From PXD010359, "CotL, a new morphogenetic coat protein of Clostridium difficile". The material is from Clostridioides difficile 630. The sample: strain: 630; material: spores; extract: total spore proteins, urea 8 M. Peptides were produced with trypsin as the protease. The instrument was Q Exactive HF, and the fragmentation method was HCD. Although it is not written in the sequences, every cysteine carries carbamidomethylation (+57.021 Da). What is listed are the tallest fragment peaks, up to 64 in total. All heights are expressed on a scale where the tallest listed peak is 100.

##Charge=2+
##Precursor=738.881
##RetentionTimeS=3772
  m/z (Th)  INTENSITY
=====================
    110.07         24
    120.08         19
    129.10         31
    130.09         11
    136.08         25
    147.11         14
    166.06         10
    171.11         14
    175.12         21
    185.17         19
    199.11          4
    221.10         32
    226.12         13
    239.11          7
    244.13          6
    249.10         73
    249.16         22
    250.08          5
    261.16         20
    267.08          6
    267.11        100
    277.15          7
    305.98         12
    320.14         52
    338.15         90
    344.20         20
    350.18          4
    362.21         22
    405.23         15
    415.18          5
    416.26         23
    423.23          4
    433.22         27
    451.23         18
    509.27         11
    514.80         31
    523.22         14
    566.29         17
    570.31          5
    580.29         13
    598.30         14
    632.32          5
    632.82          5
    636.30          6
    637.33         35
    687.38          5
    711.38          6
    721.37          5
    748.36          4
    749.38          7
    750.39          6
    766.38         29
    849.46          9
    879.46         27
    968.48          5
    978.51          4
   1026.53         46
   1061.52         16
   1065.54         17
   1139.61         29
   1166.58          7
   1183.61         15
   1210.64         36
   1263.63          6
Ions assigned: 110.07 is Imm-H, 120.08 is Imm-F, 129.10 is y1-H2O, 130.09 is y1-NH3, 147.11 is y1, 239.11 is a2, 244.13 is y2-NH3, 249.10 is b2-H2O, 261.16 is y2, 267.11 is b2, 320.14 is b3-H2O, 338.15 is b3, 362.21 is y3, 423.23 is a4, 433.22 is b4-H2O, 451.23 is b4, 509.27 is y4, 566.29 is y5, 570.31 is y10++, 580.29 is b5-H2O, 598.30 is b5, 637.33 is y6, 711.38 is b6, 748.36 is y7-H2O, 766.38 is y7, 879.46 is y8, 968.48 is b9, 1026.53 is y9, 1139.61 is y10, 1210.64 is y11
Top hit: EHALFLEAGFTNK
Probability: 0.99
Mods: none | Chemical formula: C68H101N17O20 | Organism: Clostridioides difficile | Neutral mass: 1475.747 Da | Stretches of unproven order: E1-H2